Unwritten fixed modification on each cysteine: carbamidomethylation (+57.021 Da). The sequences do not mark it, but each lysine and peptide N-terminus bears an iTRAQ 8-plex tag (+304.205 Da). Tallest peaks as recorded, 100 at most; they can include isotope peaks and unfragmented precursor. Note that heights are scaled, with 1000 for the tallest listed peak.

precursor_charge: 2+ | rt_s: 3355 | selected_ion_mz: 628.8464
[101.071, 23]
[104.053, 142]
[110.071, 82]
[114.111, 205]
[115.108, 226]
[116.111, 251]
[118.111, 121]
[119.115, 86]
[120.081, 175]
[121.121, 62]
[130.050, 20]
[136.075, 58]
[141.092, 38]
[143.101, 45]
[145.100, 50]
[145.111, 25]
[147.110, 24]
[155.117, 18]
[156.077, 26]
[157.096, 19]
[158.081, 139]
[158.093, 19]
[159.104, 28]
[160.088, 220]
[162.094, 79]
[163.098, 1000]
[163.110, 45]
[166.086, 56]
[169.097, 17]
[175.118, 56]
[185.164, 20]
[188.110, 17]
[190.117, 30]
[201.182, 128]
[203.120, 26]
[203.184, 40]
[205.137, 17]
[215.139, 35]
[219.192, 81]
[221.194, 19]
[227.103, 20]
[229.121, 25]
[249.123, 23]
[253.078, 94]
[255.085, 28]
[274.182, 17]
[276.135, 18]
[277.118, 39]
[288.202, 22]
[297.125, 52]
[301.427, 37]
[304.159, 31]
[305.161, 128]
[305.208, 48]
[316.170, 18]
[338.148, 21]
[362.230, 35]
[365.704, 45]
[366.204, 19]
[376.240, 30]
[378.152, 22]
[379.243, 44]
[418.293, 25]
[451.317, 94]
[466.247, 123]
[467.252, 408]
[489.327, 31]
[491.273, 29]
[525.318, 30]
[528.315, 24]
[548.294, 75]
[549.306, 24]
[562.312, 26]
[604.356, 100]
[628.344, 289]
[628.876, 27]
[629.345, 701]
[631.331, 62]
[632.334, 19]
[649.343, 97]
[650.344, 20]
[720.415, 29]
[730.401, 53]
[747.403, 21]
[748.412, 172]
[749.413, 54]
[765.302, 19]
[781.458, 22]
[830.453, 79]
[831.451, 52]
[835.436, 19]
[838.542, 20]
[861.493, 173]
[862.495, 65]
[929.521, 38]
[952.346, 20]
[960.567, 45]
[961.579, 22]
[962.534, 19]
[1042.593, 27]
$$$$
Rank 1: GEASVLVMF (0.99)
PTMs: only the fixed ones
Formula: C50[13C]7H93N12[15N]O16S
Theoretical neutral mass: 1255.6789 Da
Intensity explained: 27%
Bonds covered: 8 of 8
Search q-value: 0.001
From protein: Protein disulfide-isomerase A5 (C7M84_003451, A0A423TN25)
Protein's organism: Penaeus vannamei
Cleavage: one end was not made by the enzyme
Fragment assignments: 104.053 = immonium M | 114.111 = tag reporter | 115.108 = tag reporter | 116.111 = tag reporter | 118.111 = tag reporter | 119.115 = tag reporter | 121.121 = tag reporter | 166.086 = y1 | 297.125 = y2 | 362.230 = b1 | 491.273 = b2 | 562.312 = b3 | 631.331 = b4-H2O | 632.334 = b4-H2O M+1 | 649.343 = b4 | 650.344 = b4 M+1 | 720.415 = a5 | 730.401 = b5-H2O | 748.412 = b5 | 749.413 = b5 M+1 | 861.493 = b6 | 862.495 = b6 M+1 | 960.567 = b7 | 961.579 = b7 M+1

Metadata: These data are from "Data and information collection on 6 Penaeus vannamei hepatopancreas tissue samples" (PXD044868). The sample was obtained from Penaeus vannamei. The sample: material: hepatopancreas; treatment: white spot syndrome virus infection; time: 12 h post infection. The digest was prepared with trypsin. The measurements were made on Q Exactive HF.